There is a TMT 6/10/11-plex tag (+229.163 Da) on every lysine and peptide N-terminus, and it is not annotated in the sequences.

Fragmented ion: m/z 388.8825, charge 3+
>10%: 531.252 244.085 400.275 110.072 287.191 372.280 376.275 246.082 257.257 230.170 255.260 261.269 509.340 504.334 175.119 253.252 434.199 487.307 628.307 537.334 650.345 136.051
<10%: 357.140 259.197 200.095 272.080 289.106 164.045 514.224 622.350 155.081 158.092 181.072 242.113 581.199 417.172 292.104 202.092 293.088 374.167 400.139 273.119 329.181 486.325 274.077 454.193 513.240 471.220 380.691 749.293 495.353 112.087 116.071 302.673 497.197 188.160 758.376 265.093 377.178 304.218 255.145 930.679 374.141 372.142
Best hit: GLHPPGSDR
P(correct): 0.99
Modified residues: only the fixed ones | Formula: C47[13C]4H82N15[15N]O15 | Calculated mass: 1163.6250 Da | Matched intensity: 51% | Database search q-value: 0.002 | Order not fixed by the main ion series: S7-D8
Assigned peaks: 110.072 (immonium H) | 112.087 (immonium R-NH3) | 155.081 (internal-PG) | 158.092 (y1-NH3) | 175.119 (y1) | 230.170 (intact tag) | 242.113 (internal-PGS) | 259.197 (a1) | 273.119 (y2-NH3) | 287.191 (b1) | 357.140 (internal-PGSD) | 372.280 (a2) | 377.178 (y3) | 400.275 (b2) | 417.172 (y4-NH3) | 434.199 (y4) | 454.193 (internal-PPGSD) | 509.340 (a3) | 513.240 (y5-H2O) | 514.224 (y5-NH3) | 531.252 (y5) | 537.334 (b3) | 628.307 (y6)

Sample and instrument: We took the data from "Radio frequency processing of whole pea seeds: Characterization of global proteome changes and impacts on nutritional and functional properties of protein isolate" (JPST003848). The sample was sourced from Lathyrus oleraceus subsp. oleraceus. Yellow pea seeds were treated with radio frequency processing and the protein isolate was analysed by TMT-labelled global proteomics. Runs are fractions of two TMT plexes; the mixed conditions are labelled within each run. Sample conditions: material: seed protein isolate. For digestion, trypsin was used. Spectra from Q Exactive.